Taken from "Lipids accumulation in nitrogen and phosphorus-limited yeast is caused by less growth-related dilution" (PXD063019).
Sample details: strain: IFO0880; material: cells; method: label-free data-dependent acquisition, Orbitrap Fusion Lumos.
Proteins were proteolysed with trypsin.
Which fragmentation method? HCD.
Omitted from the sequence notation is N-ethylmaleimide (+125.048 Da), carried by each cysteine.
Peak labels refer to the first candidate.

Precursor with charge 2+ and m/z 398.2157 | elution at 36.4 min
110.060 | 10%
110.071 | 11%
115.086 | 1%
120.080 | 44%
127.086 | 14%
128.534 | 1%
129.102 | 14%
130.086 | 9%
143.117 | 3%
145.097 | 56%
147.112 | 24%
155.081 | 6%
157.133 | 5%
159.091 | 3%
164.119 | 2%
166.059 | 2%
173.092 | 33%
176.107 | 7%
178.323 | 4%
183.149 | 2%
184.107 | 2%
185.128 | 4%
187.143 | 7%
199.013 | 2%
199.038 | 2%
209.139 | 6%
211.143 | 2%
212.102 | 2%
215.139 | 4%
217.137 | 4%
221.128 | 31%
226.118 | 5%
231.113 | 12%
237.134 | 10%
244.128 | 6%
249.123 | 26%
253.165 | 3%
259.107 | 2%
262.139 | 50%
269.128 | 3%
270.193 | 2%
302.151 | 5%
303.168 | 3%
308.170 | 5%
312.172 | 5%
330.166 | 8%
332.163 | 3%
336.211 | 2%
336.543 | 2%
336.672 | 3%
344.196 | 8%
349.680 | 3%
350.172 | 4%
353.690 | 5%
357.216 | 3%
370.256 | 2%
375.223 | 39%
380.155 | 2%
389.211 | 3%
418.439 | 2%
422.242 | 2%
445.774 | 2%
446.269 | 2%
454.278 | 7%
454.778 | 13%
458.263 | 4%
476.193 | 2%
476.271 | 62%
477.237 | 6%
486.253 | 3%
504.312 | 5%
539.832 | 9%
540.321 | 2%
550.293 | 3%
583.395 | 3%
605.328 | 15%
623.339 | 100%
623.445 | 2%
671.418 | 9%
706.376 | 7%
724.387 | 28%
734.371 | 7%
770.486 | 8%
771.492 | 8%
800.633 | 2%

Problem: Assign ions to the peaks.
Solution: 120.08 -> imm F | 129.10 -> y1-H2O | 130.09 -> y1-NH3 | 145.10 -> a2 | 147.11 -> y1 | 155.08 -> b2-H2O | 173.09 -> b2 | 187.14 -> int TL-CO | 215.14 -> int TL | 221.13 -> int TF-CO | 231.11 -> int TF-H2O | 244.13 -> y2-H2O | 249.12 -> int TF | 262.14 -> y2 | 302.15 -> b3-H2O | 303.17 -> y5-H2O++ | 312.17 -> y5++ | 330.17 -> int TLD | 350.17 -> int TFT | 353.69 -> y6-H2O++ | 357.22 -> y3-H2O | 375.22 -> y3 | 389.21 -> p-H2O++ | 458.26 -> y4-H2O | 476.27 -> y4 | 477.24 -> int FTLD | 605.33 -> y5-H2O | 623.34 -> y5 | 706.38 -> y6-H2O | 724.39 -> y6

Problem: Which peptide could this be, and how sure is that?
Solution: ATFTLDK (0.99)

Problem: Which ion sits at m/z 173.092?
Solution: m/z 173.092 is assigned as b2, that is, the first 2 residues (AT), charge 1+.

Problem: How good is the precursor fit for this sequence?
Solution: The m/z calculates to 398.2160, so the error is -0.7 ppm.

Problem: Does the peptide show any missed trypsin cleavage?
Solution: None were missed.